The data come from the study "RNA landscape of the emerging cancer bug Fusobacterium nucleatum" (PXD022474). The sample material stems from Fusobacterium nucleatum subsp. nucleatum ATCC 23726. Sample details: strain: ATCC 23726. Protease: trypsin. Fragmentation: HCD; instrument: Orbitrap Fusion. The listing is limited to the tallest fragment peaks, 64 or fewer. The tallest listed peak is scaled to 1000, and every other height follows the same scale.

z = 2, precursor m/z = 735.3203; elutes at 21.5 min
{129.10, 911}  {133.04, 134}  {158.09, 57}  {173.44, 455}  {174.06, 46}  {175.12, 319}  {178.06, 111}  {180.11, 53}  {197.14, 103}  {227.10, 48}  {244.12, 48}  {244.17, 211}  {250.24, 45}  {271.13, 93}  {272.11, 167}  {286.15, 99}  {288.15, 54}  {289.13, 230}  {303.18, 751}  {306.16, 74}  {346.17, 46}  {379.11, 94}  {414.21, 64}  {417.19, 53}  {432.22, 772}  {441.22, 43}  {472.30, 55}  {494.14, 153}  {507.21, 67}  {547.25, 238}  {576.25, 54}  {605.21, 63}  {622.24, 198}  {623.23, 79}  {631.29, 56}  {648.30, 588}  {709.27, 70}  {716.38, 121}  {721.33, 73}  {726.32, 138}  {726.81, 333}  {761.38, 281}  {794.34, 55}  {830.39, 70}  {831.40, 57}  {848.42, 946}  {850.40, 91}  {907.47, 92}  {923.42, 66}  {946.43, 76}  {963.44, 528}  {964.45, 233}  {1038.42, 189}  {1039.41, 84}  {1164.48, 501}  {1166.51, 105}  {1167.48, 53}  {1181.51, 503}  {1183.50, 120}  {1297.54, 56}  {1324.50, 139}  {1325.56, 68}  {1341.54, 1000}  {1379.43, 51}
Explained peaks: {"175.12": "y1", "303.18": "y2", "432.22": "y3", "547.25": "y4", "648.30": "y5", "761.38": "y6", "848.42": "y7", "963.44": "y8", "1181.51": "y9", "1341.54": "y10", "289.13": "b2", "622.24": "b4", "709.27": "b5", "1038.42": "b8", "1167.48": "b9", "158.09": "y1-NH3", "286.15": "y2-NH3", "414.21": "y3-H2O", "831.40": "y7-NH3", "1164.48": "y9-NH3", "1324.50": "y10-NH3", "271.13": "b2-H2O", "272.11": "b2-NH3", "605.21": "b4-NH3", "726.32": "precursor-H2O^2+", "726.81": "precursor-NH3^2+", "379.11": "C(cam)W(diox) internal", "494.14": "C(cam)W(diox)D internal", "133.04": "imm(C(cam))"}
Assignment: KC(cam)W(diox)DSLTDEQR
How sure: probable, 90%
Theoretical neutral mass: 1468.6253 Da; Error: +0.5 ppm; Bonds covered: 10 of 10; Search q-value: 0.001; Source protein: Bacterial extracellular solute-binding protein, family 7 (HMPREF0397_0438, D5RB53); Residues: 256-266; Taxon: Fusobacterium nucleatum; Measured neutral mass: 1468.626 Da; Stretches of unproven order: none